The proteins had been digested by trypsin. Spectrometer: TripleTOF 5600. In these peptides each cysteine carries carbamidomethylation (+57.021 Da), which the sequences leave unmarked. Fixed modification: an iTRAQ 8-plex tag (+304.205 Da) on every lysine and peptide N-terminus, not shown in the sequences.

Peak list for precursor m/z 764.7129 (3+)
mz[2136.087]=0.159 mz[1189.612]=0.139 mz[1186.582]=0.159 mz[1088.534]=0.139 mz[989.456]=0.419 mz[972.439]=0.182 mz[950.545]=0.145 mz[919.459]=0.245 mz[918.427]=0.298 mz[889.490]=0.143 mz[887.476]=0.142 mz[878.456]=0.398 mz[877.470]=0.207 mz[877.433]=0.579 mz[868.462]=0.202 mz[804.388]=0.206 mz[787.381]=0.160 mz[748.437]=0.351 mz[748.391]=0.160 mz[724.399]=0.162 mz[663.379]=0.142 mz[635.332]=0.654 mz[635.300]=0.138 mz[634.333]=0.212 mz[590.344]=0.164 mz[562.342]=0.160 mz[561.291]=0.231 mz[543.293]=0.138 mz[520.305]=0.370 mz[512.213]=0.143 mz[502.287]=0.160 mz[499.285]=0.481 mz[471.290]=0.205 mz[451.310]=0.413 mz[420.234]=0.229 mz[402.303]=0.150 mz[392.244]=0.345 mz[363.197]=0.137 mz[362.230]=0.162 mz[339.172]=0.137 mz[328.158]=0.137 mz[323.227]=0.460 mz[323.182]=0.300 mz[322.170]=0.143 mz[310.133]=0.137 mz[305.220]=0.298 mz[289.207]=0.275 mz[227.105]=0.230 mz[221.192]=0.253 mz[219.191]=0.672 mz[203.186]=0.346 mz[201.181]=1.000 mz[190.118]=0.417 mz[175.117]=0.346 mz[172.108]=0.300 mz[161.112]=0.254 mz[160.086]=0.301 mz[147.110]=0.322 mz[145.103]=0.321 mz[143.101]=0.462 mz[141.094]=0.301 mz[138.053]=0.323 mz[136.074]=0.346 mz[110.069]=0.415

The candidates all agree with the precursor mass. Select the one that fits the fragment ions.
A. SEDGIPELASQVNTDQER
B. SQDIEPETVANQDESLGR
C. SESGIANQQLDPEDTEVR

B, i.e. SQDIEPETVANQDESLGR. The counts of b and y ions that match are 3 for A, 10 for B and 2 for C.

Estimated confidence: 99%
Fragment assignments: 175.117 -> y_1, 561.291 -> y_5, 804.388 -> y_7, 918.427 -> y_8, 989.456 -> y_9, 1088.534 -> y_10, 392.244 -> b_1, 520.305 -> b_2, 635.332 -> b_3, 877.470 -> b_5, 543.293 -> y_5-18, 972.439 -> y_9-17, 502.287 -> b_2-18, 1186.582 -> b_8-18